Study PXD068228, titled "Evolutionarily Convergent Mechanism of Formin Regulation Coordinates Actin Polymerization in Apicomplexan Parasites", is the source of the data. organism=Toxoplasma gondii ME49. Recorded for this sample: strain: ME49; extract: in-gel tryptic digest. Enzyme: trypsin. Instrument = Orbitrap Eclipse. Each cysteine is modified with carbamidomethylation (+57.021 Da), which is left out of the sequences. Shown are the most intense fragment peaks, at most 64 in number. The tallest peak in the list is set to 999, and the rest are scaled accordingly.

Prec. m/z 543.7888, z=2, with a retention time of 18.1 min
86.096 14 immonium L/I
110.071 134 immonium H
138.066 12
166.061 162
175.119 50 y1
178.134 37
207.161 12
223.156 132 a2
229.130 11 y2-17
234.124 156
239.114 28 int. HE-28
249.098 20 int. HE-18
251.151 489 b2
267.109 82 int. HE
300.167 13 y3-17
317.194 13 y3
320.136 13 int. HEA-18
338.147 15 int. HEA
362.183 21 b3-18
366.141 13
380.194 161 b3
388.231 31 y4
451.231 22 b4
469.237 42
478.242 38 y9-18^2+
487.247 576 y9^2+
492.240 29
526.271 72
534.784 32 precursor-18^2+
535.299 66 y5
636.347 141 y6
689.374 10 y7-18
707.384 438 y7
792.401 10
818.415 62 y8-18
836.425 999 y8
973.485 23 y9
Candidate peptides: {"LHEATFAAAR": "very high, 99%"}
Modified residues: none
Chemical formula: C48H75N15O14
Calculated mass: 1085.5618 Da
Precursor mass error: +1.2 ppm
Share of listed intensity explained: 87%
Backbone bonds with an ion: 8 of 9